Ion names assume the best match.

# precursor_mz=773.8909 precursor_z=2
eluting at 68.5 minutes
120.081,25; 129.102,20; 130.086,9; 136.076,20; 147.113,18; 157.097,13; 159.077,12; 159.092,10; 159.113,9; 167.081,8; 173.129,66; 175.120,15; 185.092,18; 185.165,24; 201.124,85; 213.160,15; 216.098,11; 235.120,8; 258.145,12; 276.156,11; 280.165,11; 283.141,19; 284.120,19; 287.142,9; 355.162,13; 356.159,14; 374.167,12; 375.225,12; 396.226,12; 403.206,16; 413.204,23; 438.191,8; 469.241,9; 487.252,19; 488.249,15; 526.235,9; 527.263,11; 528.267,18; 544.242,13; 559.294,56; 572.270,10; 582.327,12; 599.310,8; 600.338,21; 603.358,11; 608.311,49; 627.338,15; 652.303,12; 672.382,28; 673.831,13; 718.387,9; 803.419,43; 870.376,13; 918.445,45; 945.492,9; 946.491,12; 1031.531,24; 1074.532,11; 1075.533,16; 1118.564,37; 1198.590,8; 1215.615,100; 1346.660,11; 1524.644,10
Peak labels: 175.12 [y1 +R], 403.21 [y3 +NN], 559.29 [y5 +GV], 672.38 [y6 +L], 803.42 [y7 +M], 918.45 [y8 +D], 1031.53 [y9 +L], 1118.56 [y10 +S], 1215.62 [y11 +P], 608.31 [y11^2], 1346.66 [y12 +M], 673.83 [y12^2], 201.12 [b2 +SI], 1198.59 [y11-17], 599.31 [y11-18^2], 173.13 [a2], 129.10 [internal GV-28], 157.10 [internal GV], 167.08 [internal PS-18], 185.09 [internal PS], 413.20 [internal PSLD], 544.24 [internal PSLDM]
Peptide matches:
1. SIMPSLDMLGVNNR	probable, 85%
2. SIMPSIDMLGVNNR	outside chance, 15%
Leucine and isoleucine cannot be told apart here.
PTMs: none
Calculated mass: 1545.7643 Da
Neutral mass: 1545.767 Da
Order taken from the database: S1-I2, G10-V11
Probably mixed in: TGSQIIPADATSVEDLDNLVEK (3+), giving 147.11 [y1], 159.08 [b2], 276.16 [y2], 374.17 [b4], 375.23 [y3], 487.25 [b5], 600.34 [b6], 945.49 [y8], 1074.53 [y9]

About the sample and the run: Species: Maribacter sp. MAR_2009_72. Digestion enzyme: trypsin. Instrument: Q Exactive HF; fragmentation: HCD.